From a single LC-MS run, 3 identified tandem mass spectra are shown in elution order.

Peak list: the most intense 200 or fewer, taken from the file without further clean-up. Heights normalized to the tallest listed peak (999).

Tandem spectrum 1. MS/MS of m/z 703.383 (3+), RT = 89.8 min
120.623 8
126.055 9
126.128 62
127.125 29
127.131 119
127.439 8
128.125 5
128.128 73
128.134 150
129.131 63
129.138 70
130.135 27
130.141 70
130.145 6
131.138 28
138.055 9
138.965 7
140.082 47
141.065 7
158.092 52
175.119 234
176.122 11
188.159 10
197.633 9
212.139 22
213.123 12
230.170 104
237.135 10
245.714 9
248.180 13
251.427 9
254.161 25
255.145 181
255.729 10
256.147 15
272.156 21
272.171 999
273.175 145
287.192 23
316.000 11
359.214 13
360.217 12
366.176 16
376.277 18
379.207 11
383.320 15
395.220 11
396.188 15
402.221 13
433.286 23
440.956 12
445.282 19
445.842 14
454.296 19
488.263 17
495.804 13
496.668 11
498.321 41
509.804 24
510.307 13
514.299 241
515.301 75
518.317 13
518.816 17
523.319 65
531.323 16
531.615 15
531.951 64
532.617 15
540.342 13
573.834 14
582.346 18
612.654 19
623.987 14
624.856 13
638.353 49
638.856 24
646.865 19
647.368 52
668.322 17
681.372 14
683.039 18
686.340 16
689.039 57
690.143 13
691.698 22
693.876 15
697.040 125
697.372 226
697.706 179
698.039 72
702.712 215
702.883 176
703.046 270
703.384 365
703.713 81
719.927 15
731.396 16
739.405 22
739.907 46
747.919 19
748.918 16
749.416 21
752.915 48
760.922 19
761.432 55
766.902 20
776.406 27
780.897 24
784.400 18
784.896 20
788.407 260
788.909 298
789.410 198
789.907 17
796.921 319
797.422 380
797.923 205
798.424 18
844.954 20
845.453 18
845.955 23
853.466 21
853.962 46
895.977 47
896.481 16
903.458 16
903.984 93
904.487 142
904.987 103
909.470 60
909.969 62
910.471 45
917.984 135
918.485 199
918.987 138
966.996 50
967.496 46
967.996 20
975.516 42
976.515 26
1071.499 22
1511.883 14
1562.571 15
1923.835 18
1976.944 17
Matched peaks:
- 175.119: y1
- 272.171: y2
- 514.299: y4
- 686.340: y6
- 1071.499: y10
- 287.192: b1
- 540.342: b3
- 518.317: b7 2+
- 582.346: b9 2+
- 646.865: b10 2+
- 739.405: b12 2+
- 796.921: b13 2+
- 853.466: b14 2+
- 917.984: b15 2+
- 158.092: y1-NH3
- 254.161: y2-H2O
- 255.145: y2-NH3
- 523.319: b3-NH3
- 445.282: b6-NH3 2+
- 509.804: b7-NH3 2+
- 573.834: b9-NH3 2+
- 638.353: b10-NH3 2+
- 788.407: b13-NH3 2+
- 844.954: b14-NH3 2+
- 909.470: b15-NH3 2+
- 697.040: prec-NH3 3+
- 702.712: prec 3+
- 230.170: whole tag
- 126.128: tag reporter
- 127.125: tag reporter
- 127.131: tag reporter
- 128.125: tag reporter
- 128.128: tag reporter
- 128.134: tag reporter
- 129.131: tag reporter
- 129.138: tag reporter
- 130.135: tag reporter
- 130.141: tag reporter
- 130.145: tag reporter
- 131.138: tag reporter
- 176.122: y1 M+1
- 256.147: y2-NH3 M+1
- 273.175: y2 M+1
- 510.307: b7-NH3 2+ M+1
- 515.301: y4 M+1
- 518.816: b7 2+ M+1
- 638.856: b10-NH3 2+ M+1
- 647.368: b10 2+ M+1
- 697.372: prec-NH3 3+ M+1
- 697.706: prec-NH3 3+ M+2
- 698.039: prec-NH3 3+ M+3
- 703.046: prec 3+ M+1
- 703.384: prec 3+ M+2
- 703.713: prec 3+ M+3
- 739.907: b12 2+ M+1
- 788.909: b13-NH3 2+ M+1
- 789.410: b13-NH3 2+ M+2
- 789.907: b13-NH3 2+ M+3
- 797.422: b13 2+ M+1
- 797.923: b13 2+ M+2
- 798.424: b13 2+ M+3
- 845.453: b14-NH3 2+ M+1
- 845.955: b14-NH3 2+ M+2
- 853.962: b14 2+ M+1
- 909.969: b15-NH3 2+ M+1
- 910.471: b15-NH3 2+ M+2
- 918.485: b15 2+ M+1
- 918.987: b15 2+ M+2
First choice: [TMT6plex]-GPRPIREAGEQGDIEPR selected as M+2, secure, 99%
Bonds covered: 11 of 16

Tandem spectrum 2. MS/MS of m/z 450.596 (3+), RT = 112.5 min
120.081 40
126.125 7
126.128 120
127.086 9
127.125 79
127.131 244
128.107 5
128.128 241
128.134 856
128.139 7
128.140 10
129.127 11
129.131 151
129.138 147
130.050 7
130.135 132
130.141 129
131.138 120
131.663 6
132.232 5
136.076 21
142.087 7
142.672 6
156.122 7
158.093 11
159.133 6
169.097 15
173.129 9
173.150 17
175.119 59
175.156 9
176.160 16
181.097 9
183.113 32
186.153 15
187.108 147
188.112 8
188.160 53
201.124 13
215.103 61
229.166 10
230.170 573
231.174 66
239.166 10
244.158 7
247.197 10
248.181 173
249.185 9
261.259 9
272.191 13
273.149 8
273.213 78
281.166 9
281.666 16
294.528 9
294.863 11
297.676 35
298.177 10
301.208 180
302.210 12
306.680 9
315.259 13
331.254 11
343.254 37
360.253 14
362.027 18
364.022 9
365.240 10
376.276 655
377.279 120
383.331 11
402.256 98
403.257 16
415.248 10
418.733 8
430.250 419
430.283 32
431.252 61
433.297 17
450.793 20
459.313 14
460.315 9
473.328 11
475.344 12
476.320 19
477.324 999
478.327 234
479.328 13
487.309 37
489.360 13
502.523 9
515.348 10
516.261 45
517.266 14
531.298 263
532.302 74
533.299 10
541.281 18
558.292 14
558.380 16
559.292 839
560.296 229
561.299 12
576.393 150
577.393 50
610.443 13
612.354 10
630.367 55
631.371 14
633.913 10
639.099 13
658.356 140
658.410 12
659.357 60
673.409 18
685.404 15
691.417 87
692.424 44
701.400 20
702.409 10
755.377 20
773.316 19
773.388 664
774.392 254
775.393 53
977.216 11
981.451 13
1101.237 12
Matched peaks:
- 376.276: y1
- 477.324: y2
- 239.166: y2 2+
- 576.393: y3
- 691.417: y4
- 301.208: b1
- 430.250: b2
- 559.292: b3
- 658.356: b4
- 773.388: b5
- 459.313: y2-H2O
- 558.380: y3-H2O
- 673.409: y4-H2O
- 541.281: b3-H2O
- 755.377: b5-H2O
- 273.213: a1
- 402.256: a2
- 531.298: a3
- 630.367: a4
- 173.129: internal VT-CO
- 183.113: internal VT-H2O
- 187.108: internal VD-CO
- 201.124: internal VT
- 215.103: internal VD
- 230.170: whole tag
- 126.125: tag reporter
- 126.128: tag reporter
- 127.125: tag reporter
- 127.131: tag reporter
- 128.128: tag reporter
- 128.134: tag reporter
- 128.139: tag reporter
- 128.140: tag reporter
- 129.127: tag reporter
- 129.131: tag reporter
- 129.138: tag reporter
- 130.135: tag reporter
- 130.141: tag reporter
- 131.138: tag reporter
- 188.112: internal VD-CO M+1
- 231.174: whole tag M+1
- 302.210: b1 M+1
- 377.279: y1 M+1
- 403.257: a2 M+1
- 431.252: b2 M+1
- 460.315: y2-H2O M+1
- 478.327: y2 M+1
- 479.328: y2 M+2
- 532.302: a3 M+1
- 560.296: b3 M+1
- 561.299: b3 M+2
- 577.393: y3 M+1
- 631.371: a4 M+1
- 659.357: b4 M+1
- 692.424: y4 M+1
- 774.392: b5 M+1
- 775.393: b5 M+2
First choice: [TMT6plex]-AEEVDVTK[TMT6plex] selected as M+1, secure, 99%
Bonds covered: 7 of 7

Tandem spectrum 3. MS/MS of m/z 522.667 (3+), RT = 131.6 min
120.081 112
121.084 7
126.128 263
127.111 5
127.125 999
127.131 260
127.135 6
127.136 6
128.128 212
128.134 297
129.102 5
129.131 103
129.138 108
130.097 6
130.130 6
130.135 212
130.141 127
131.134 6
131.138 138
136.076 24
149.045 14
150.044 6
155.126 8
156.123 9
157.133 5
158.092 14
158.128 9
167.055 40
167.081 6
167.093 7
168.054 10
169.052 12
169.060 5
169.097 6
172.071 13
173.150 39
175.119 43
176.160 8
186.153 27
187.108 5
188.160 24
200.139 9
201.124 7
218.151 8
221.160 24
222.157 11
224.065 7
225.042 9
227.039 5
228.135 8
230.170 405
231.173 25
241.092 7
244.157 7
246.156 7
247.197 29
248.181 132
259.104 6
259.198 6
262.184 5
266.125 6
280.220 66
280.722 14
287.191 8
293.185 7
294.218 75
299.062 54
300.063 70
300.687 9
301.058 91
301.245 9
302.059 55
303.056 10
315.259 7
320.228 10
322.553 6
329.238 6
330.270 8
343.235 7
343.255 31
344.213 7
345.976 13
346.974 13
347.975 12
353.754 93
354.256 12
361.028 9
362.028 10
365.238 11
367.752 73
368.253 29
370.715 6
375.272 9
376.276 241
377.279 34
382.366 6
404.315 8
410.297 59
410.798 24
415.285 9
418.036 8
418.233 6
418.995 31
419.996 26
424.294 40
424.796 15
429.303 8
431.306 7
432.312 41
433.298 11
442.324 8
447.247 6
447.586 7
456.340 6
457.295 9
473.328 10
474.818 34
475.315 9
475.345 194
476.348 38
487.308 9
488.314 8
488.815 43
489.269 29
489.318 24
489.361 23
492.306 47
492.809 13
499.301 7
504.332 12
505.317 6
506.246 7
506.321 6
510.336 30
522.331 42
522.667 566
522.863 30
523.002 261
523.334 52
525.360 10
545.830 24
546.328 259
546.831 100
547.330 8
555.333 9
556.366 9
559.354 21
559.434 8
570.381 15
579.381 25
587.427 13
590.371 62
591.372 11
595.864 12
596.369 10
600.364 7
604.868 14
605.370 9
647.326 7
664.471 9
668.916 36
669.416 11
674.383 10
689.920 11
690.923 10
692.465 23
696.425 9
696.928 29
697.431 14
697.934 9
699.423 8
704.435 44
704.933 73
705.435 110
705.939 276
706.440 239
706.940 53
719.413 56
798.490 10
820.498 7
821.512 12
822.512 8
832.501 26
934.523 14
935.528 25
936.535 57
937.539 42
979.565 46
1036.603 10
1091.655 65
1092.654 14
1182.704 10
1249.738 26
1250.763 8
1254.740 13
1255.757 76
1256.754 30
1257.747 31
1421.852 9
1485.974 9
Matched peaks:
- 376.276: y1
- 475.345: y2
- 590.371: y3
- 719.413: y4
- 832.501: y5
- 979.565: y6
- 587.427: b1
- 294.218: b1 2+
- 367.752: b2 2+
- 424.294: b3 2+
- 488.815: b4 2+
- 1091.655: b5
- 546.328: b5 2+
- 595.864: b6 2+
- 415.285: b3-H2O 2+
- 559.434: a1
- 522.667: prec 3+
- 120.081: immonium F
- 230.170: whole tag
- 126.128: tag reporter
- 127.125: tag reporter
- 127.131: tag reporter
- 127.135: tag reporter
- 127.136: tag reporter
- 128.128: tag reporter
- 128.134: tag reporter
- 129.131: tag reporter
- 129.138: tag reporter
- 130.130: tag reporter
- 130.135: tag reporter
- 130.141: tag reporter
- 131.134: tag reporter
- 131.138: tag reporter
- 121.084: immonium F M+1
- 231.173: whole tag M+1
- 368.253: b2 2+ M+1
- 377.279: y1 M+1
- 424.796: b3 2+ M+1
- 476.348: y2 M+1
- 489.318: b4 2+ M+1
- 523.002: prec 3+ M+1
- 523.334: prec 3+ M+2
- 546.831: b5 2+ M+1
- 547.330: b5 2+ M+2
- 591.372: y3 M+1
- 596.369: b6 2+ M+1
- 1092.654: b5 M+1
First choice: [TMT6plex]-K[TMT6plex]FLEDVK[TMT6plex], secure, 99%
Bonds covered: 6 of 6

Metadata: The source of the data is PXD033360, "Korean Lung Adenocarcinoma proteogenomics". Sample source (organism): Homo sapiens. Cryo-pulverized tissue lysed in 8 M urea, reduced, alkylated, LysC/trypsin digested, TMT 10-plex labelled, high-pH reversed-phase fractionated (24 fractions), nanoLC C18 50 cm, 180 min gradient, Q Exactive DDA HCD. Recorded for this sample: material: lung tissue; clinical group: never-smoker lung adenocarcinoma without EGFR or ALK alteration; extract: tryptic peptides, high-pH reversed-phase fraction, global proteome; fraction: 17. The peptides result from digestion with trypsin. The instrument was Q Exactive, and the fragmentation method was HCD.